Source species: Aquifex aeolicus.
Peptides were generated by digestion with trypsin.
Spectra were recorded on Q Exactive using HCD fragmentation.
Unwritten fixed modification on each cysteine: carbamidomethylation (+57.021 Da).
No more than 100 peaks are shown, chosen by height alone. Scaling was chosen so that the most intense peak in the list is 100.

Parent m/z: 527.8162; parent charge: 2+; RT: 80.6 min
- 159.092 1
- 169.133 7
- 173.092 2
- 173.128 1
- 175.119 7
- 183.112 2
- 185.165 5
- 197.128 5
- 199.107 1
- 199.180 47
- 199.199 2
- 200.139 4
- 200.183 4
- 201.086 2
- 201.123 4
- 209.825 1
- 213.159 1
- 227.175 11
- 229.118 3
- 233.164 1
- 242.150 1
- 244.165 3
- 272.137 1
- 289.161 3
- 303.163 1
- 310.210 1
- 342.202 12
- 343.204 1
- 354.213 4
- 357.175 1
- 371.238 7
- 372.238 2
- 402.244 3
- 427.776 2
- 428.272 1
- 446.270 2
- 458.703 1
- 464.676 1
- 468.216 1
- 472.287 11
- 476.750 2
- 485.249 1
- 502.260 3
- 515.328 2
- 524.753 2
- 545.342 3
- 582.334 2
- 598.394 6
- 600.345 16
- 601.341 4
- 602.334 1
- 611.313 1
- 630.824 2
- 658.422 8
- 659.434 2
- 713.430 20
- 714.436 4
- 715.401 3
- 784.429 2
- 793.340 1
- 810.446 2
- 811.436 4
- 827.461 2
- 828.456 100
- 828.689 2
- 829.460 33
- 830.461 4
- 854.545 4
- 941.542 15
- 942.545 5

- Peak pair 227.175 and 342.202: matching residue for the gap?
  That is a gap of 115.027, so it matches aspartate (D) (residue mass 115.027).

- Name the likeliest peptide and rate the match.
  1) IIDLQTPVR: 99%

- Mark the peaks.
  169.133 → int PV-CO
175.119 → y1
197.128 → int PV
199.107 → int TP
199.180 → a2
200.183 → a2+i
201.123 → int ID-CO
227.175 → b2
229.118 → int ID
242.150 → int LQ
342.202 → b3
343.204 → b3+i
354.213 → y3-NH3
357.175 → int DLQ
371.238 → y3
372.238 → y3+i
472.287 → y4
582.334 → y5-H2O
600.345 → y5
713.430 → y6
714.436 → y6+i
810.446 → y7-H2O
811.436 → y7-NH3
828.456 → y7
829.460 → y7+i
830.461 → y7+2i
941.542 → y8
942.545 → y8+i

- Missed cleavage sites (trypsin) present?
  No missed sites.

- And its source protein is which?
  Threonine--tRNA ligase (thrS, O67583), residues 42 to 50.

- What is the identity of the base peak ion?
  Assignment for m/z 828.456: y7, i.e. the last 7 residues (DLQTPVR), charge 1+.

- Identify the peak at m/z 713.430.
  The signal at m/z 713.430 is annotated y6: the last 6 residues (LQTPVR), charge 1+.